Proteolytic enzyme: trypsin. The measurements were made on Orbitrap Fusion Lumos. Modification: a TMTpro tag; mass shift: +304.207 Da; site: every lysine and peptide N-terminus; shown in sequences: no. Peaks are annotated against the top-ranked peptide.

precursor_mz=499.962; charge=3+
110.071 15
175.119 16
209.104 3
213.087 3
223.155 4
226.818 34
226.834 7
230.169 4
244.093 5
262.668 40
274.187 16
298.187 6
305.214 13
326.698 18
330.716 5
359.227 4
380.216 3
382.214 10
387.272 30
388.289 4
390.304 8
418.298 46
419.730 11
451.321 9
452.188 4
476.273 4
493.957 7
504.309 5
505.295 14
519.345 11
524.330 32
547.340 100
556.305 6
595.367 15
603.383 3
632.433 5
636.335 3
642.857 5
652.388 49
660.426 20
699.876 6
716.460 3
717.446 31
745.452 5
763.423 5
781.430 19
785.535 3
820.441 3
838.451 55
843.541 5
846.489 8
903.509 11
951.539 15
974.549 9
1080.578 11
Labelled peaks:
y1 +R: 175.119
y2 +V: 274.187
y3 +I: 387.272
y4 +H: 524.330
y4++: 262.668
y5 +A: 595.367
y5++: 298.187
y6 +G: 652.388
y6++: 326.698
y7 +Q[Deamidated]: 781.430
y8 +G: 838.451
y8++: 419.730
y9 +L: 951.539
y9++: 476.273
y10 +E: 1080.578
b1 +L: 418.298
b2 +E: 547.340
b3 +L: 660.426
b4 +G: 717.446
b5 +Q[Deamidated]: 846.489
b6 +G: 903.509
b7 +A: 974.549
b8++ +H: 556.305
a1: 390.304
a2: 519.345
a3: 632.433
precursor-H2O+++: 493.957
internal AH: 209.104
internal GQ[Deamidated]G: 244.093
immonium H: 110.071
cleaved tag: 305.214
Peptide candidates:
* LELGQ[Deamidated]GAHIVR (0.99)
Modified residues: deamidation on Q5; Molecular formula: C60[13C]7H113N17[15N]2O19; Calculated monoisotopic mass: 1496.8636 Da; Bonds covered: 10 of 10; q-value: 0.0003; Taxon: Bdellovibrio bacteriovorus; Order not fixed by the main ion series: none